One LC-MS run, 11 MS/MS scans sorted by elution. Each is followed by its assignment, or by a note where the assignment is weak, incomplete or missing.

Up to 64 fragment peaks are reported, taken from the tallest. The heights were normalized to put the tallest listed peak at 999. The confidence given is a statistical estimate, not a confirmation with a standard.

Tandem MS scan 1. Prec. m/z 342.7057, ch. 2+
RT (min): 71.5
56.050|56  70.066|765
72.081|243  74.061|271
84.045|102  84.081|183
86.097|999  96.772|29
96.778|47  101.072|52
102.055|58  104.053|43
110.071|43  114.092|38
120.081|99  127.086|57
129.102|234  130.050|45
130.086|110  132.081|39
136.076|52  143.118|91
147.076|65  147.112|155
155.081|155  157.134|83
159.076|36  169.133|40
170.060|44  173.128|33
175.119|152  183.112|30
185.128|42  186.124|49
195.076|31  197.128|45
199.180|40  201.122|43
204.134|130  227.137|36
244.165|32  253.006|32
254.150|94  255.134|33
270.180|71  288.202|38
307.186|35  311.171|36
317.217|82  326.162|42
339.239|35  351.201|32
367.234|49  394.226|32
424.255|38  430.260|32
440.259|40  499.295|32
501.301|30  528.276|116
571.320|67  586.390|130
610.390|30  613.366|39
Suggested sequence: LGPVGGGK, moderate, 65% / INVGPGK, very low, 5%
Interpreted peaks under the best match:
m/z 147.112: y1 +K
m/z 204.134: y2 +G
m/z 571.320: y7
m/z 367.234: b4
m/z 424.255: b5 +G
m/z 129.102: y1-18
m/z 130.086: y1-17
m/z 186.124: y2-18
m/z 143.118: a2
m/z 339.239: a4
m/z 127.086: internal GP-28
m/z 155.081: internal GP
m/z 169.133: internal PV-28
m/z 197.128: internal PV
m/z 254.150: internal GPV
m/z 311.171: internal GPVG
m/z 70.066: immonium P
m/z 72.081: immonium V
m/z 84.081: immonium K-17
m/z 86.097: immonium L/I

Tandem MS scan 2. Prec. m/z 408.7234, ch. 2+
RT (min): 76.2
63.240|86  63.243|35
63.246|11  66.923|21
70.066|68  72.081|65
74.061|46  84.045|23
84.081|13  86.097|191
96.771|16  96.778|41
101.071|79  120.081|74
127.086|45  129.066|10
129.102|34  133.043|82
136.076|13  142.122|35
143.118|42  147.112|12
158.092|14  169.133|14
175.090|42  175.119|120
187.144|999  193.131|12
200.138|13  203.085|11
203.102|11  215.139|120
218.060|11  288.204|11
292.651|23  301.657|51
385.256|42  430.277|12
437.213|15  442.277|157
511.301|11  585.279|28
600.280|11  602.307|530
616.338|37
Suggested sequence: TIC(cam)GPLR, very high, 98%
Interpreted peaks:
m/z 175.119: y1 +R
m/z 288.204: y2 +L
m/z 385.256: y3 +P
m/z 442.277: y4 +G
m/z 602.307: y5 +C(cam)
m/z 301.657: y5(2+)
m/z 215.139: b2 +TI
m/z 158.092: y1-17
m/z 585.279: y5-17
m/z 74.061: a1
m/z 187.144: a2
m/z 218.060: internal C(cam)G
m/z 70.066: immonium P
m/z 86.097: immonium L/I
m/z 133.043: immonium C(cam)

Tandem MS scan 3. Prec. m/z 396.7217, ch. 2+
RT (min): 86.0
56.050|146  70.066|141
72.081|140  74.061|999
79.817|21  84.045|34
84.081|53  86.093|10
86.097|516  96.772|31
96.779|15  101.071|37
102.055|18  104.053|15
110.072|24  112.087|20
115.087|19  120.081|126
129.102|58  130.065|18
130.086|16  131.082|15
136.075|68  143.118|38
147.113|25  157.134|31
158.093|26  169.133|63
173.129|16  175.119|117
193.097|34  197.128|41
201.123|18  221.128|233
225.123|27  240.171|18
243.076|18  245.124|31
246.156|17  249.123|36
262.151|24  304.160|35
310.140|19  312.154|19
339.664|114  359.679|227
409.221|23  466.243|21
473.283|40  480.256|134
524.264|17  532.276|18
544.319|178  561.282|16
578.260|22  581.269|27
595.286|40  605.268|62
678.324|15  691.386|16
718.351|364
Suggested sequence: TFANLAR, low, 60%
Interpreted peaks:
m/z 175.119: y1 +R
m/z 246.156: y2 +A
m/z 473.283: y4 +NL
m/z 544.319: y5 +A
m/z 691.386: y6 +F
m/z 249.123: b2 +TF
m/z 158.093: y1-17
m/z 74.061: a1
m/z 221.128: a2
m/z 86.097: immonium L/I
m/z 112.087: immonium R-17
m/z 120.081: immonium F

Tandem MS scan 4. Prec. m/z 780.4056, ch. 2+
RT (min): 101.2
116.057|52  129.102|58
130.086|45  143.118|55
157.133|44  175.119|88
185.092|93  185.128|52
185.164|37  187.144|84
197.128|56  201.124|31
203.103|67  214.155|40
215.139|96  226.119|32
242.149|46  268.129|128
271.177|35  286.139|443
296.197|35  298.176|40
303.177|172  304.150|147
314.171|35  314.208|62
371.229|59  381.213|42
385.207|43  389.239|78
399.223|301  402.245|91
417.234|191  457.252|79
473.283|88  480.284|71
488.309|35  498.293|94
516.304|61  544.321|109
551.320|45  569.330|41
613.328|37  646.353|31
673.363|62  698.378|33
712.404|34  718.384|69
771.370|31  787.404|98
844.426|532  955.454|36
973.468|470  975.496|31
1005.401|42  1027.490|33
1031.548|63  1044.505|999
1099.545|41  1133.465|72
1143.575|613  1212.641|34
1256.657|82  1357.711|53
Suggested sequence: TTTIVAEGNEAAVGAR, very high, 99%
Interpreted peaks:
m/z 175.119: y1 +R
m/z 303.177: y3 +GA
m/z 402.245: y4 +V
m/z 473.283: y5 +A
m/z 544.321: y6 +A
m/z 673.363: y7 +E
m/z 787.404: y8 +N
m/z 844.426: y9 +G
m/z 973.468: y10 +E
m/z 1044.505: y11 +A
m/z 1143.575: y12 +V
m/z 1256.657: y13 +I
m/z 1357.711: y14 +T
m/z 203.103: b2 +TT
m/z 304.150: b3 +T
m/z 417.234: b4 +I
m/z 516.304: b5 +V
m/z 955.454: y10-18
m/z 185.092: b2-18
m/z 286.139: b3-18
m/z 399.223: b4-18
m/z 498.293: b5-18
m/z 569.330: b6-18
m/z 698.378: b7-18
m/z 389.239: a4
m/z 488.309: a5
m/z 187.144: internal TI-28
m/z 197.128: internal TI-18
m/z 215.139: internal TI
m/z 242.149: internal AAV
m/z 296.197: internal TIV-18
m/z 314.208: internal TIV

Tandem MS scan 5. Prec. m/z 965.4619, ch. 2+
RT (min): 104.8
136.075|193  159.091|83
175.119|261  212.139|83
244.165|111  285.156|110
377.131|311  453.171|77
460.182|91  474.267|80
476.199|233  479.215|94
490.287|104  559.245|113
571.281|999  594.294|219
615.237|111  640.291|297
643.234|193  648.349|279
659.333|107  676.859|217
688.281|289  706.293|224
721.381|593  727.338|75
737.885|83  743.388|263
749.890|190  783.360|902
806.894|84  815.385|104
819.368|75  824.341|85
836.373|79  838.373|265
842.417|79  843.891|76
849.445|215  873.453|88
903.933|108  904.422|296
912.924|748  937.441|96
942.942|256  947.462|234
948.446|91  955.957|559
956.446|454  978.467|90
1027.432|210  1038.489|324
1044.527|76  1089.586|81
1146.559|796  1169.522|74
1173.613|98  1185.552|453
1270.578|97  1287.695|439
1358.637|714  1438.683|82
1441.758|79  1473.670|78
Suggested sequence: LGERDPDSGELTPAGMQR picked at isotope +1, very high, 99%
Interpreted peaks:
m/z 175.119: y1 +R
m/z 659.333: y6
m/z 873.453: y8 +LT
m/z 1146.559: y11 +SGE
m/z 1358.637: y13 +PD
m/z 1473.670: y14 +D
m/z 815.385: y15(2+) +R
m/z 571.281: b5
m/z 783.360: b7 +PD
m/z 1169.522: b11
m/z 1270.578: b12 +T
m/z 1438.683: b14 +PA
m/z 955.957: parent-18(2+)
m/z 956.446: parent-17(2+)

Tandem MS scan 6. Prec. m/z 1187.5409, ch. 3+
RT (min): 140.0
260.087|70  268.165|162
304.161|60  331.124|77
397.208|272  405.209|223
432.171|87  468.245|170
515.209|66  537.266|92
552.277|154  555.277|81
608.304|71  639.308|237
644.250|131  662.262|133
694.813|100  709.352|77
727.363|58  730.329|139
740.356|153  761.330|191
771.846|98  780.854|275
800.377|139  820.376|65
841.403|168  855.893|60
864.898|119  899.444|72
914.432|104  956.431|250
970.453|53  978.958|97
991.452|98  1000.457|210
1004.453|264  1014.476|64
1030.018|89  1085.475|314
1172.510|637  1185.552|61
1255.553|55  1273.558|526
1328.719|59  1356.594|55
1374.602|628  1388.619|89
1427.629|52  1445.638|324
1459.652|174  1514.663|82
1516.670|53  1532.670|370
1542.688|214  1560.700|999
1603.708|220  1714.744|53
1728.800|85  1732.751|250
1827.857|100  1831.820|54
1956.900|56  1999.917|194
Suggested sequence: SDATTEVK(cm)DPATDATPAVEASATTSEDTTSFTER, very low, 30%
Interpreted peaks:
m/z 304.161: y2 +ER
m/z 405.209: y3 +T
m/z 552.277: y4 +F
m/z 639.308: y5 +S
m/z 740.356: y6 +T
m/z 841.403: y7 +T
m/z 956.431: y8 +D
m/z 1085.475: y9 +E
m/z 1172.510: y10 +S
m/z 1273.558: y11 +T
m/z 1374.602: y12 +T
m/z 1445.638: y13 +A
m/z 1532.670: y14 +S
m/z 1603.708: y15 +A
m/z 1732.751: y16 +E
m/z 1831.820: y17 +V
m/z 1999.917: y19 +PA
m/z 1000.457: y19(2+)
m/z 1255.553: y11-18
m/z 1356.594: y12-18
m/z 1427.629: y13-18
m/z 1514.663: y14-18
m/z 1714.744: y16-18
m/z 991.452: y19-18(2+)
m/z 268.165: internal PAV
m/z 397.208: internal PAVE
m/z 468.245: internal PAVEA
m/z 555.277: internal PAVEAS

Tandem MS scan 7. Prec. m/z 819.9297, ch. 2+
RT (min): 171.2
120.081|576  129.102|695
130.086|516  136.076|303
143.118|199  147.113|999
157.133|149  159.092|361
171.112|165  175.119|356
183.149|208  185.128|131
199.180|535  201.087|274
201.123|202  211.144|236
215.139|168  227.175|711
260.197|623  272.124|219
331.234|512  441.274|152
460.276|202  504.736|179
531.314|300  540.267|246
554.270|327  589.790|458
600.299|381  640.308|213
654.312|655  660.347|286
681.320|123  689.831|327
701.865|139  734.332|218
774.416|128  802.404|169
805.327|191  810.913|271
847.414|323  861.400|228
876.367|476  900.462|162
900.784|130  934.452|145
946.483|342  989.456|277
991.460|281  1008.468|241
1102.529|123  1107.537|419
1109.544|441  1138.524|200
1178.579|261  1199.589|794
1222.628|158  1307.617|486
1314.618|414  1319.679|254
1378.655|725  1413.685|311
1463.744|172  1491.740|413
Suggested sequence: WQNRFEFVAEAIK picked at isotope +1, very high, 99%
Interpreted peaks:
m/z 147.113: y1 +K
m/z 260.197: y2 +I
m/z 331.234: y3 +A
m/z 460.276: y4 +E
m/z 531.314: y5 +A
m/z 861.400: b6
m/z 1008.468: b7 +F
m/z 504.736: b7(2+)
m/z 1107.537: b8 +V
m/z 554.270: b8(2+)
m/z 1178.579: b9 +A
m/z 589.790: b9(2+)
m/z 1307.617: b10 +E
m/z 654.312: b10(2+)
m/z 1378.655: b11 +A
m/z 689.831: b11(2+)
m/z 1491.740: b12 +I
m/z 129.102: y1-18
m/z 130.086: y1-17
m/z 681.320: b11-17(2+)
m/z 1463.744: a12
m/z 810.913: parent-17(2+)
m/z 143.118: internal VA-28
m/z 157.133: internal AI-28
m/z 171.112: internal VA
m/z 185.128: internal AI
m/z 201.087: internal AE
m/z 272.124: internal AEA
m/z 120.081: immonium F
m/z 159.092: immonium W

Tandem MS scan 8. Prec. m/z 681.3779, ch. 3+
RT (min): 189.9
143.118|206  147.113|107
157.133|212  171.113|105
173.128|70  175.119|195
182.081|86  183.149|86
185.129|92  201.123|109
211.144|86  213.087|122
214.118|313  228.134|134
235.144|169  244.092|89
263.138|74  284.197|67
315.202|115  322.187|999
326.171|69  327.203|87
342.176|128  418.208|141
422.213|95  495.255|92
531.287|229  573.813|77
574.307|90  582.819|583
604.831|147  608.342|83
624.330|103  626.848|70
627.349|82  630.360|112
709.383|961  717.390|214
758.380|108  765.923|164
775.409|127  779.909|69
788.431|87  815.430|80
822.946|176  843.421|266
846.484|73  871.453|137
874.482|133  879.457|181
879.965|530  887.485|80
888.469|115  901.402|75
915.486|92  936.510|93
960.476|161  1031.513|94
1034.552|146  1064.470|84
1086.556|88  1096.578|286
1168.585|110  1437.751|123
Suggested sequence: GLINNLPLYRPGISPN(deam)FR, high, 90%
Interpreted peaks:
m/z 175.119: y1 +R
m/z 322.187: y2 +F
m/z 709.383: y12(2+)
m/z 765.923: y13(2+) +L
m/z 822.946: y14(2+) +N
m/z 879.965: y15(2+) +N
m/z 936.510: y16(2+) +I
m/z 171.113: b2 +GL
m/z 284.197: b3 +I
m/z 871.453: y15-17(2+)
m/z 495.255: b5-17
m/z 608.342: b6-17
m/z 143.118: a2
m/z 342.176: internal INN

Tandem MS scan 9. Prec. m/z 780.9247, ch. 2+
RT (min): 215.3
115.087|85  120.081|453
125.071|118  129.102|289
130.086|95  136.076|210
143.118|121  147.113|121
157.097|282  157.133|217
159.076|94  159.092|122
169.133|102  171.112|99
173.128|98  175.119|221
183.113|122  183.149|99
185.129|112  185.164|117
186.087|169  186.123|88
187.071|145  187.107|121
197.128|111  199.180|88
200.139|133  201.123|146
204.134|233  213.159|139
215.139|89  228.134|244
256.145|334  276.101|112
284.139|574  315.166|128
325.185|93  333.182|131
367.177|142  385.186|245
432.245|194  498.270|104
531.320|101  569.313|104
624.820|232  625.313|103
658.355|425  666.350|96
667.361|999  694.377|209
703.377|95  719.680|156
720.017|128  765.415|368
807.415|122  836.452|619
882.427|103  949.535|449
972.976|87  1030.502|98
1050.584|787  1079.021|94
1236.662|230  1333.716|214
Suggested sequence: VGAPWTLAAYVVEGK, very high, 99%
Interpreted peaks:
m/z 147.113: y1 +K
m/z 204.134: y2 +G
m/z 432.245: y4 +VE
m/z 694.377: y6 +YV
m/z 765.415: y7 +A
m/z 836.452: y8 +A
m/z 949.535: y9 +L
m/z 1050.584: y10 +T
m/z 1236.662: y11 +W
m/z 1333.716: y12 +P
m/z 667.361: y12(2+)
m/z 157.097: b2 +VG
m/z 228.134: b3 +A
m/z 325.185: b4 +P
m/z 130.086: y1-17
m/z 186.123: y2-18
m/z 187.107: y2-17
m/z 315.166: y3-18
m/z 658.355: y12-18(2+)
m/z 129.102: a2
m/z 200.139: a3
m/z 157.133: internal LA-28
m/z 159.076: internal EG-28
m/z 185.129: internal LA
m/z 187.071: internal EG
m/z 197.128: internal TL-18
m/z 215.139: internal TL
m/z 256.145: internal PW-28
m/z 284.139: internal PW
m/z 367.177: internal PWT-18
m/z 385.186: internal PWT
m/z 498.270: internal PWTL
m/z 569.313: internal PWTLA
m/z 136.076: immonium Y
m/z 159.092: immonium W

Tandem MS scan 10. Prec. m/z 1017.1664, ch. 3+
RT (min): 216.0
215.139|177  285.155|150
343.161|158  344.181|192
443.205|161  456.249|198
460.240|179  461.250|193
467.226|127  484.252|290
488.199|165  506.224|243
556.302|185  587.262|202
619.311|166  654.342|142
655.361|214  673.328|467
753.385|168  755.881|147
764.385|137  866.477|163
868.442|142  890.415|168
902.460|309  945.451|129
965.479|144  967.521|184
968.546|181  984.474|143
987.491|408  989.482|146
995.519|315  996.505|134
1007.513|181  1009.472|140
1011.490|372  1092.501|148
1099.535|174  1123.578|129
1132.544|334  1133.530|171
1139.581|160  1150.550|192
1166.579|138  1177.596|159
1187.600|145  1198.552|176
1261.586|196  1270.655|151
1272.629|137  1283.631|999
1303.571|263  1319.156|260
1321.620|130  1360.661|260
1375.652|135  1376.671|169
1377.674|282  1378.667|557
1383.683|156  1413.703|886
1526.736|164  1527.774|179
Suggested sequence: VGQQAPDFTATAVVDQEFKEISLSQYR + a sodium ion in place of a proton (+21.982 Da) (site open), low, 40%
Interpreted peaks:
m/z 753.385: y6
m/z 866.477: y7 +I
m/z 995.519: y8 +E
m/z 1270.655: y10 +FK
m/z 1527.774: y12 +QE
m/z 764.385: y12(2+)
m/z 1166.579: y20(2+)
m/z 1283.631: y22(2+) +PD(na)
m/z 1319.156: y23(2+) +A
m/z 285.155: b3 +VGQ
m/z 484.252: b5 +QA
m/z 1092.501: b20(2+)
m/z 755.881: y12-17(2+)
m/z 467.226: b5-17
m/z 1011.490: parent-17(3+)
m/z 343.161: internal VDQ

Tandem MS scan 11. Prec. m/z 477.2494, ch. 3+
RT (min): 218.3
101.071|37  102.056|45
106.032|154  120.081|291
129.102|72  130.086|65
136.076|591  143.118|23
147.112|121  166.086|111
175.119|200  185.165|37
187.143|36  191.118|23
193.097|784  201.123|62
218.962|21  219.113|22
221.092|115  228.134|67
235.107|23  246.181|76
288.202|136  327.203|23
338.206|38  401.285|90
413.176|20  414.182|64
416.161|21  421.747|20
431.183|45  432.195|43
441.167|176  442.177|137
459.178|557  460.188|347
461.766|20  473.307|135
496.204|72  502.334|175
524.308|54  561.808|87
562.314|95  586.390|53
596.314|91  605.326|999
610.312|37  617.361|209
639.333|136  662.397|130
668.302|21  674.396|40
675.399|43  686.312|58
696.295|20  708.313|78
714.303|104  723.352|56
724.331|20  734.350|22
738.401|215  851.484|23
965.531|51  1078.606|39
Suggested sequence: GYSAEAIVDTILR with a sodium ion in place of a proton (+21.982 Da); the site is not settled, high, 90%
Interpreted peaks:
m/z 175.119: y1 +R
m/z 288.202: y2 +L
m/z 401.285: y3 +I
m/z 502.334: y4 +T
m/z 639.333: y5 +D(na)
m/z 738.401: y6 +V
m/z 851.484: y7 +I
m/z 461.766: y8(2+) +A
m/z 561.808: y10(2+) +AE
m/z 605.326: y11(2+) +S
m/z 221.092: b2 +GY
m/z 596.314: y11-18(2+)
m/z 193.097: a2
m/z 102.056: immonium E
m/z 136.076: immonium Y
m/z 562.314: y10(2+) iso1

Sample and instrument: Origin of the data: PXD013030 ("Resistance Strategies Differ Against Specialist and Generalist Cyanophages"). enzyme=trypsin. Measured on Q Exactive (HCD).